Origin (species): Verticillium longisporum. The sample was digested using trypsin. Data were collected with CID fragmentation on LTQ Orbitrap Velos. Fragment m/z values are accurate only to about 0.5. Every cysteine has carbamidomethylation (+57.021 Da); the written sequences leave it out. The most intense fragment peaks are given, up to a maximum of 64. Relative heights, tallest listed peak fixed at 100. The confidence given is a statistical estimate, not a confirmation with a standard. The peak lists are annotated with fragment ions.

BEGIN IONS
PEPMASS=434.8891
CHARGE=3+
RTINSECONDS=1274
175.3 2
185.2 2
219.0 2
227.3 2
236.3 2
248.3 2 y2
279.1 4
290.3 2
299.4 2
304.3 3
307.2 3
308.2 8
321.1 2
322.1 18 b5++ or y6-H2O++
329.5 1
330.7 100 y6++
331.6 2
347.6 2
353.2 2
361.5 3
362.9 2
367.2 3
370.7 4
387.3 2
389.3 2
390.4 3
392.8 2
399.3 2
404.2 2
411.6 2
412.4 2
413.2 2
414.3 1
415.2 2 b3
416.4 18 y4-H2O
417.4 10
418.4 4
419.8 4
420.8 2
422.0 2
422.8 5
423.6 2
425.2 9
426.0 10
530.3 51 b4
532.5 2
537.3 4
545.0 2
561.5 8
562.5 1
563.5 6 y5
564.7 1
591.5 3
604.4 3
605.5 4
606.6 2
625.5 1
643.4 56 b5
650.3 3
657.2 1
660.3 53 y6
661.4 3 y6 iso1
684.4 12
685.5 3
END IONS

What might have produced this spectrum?
REEDLPESVTK 99%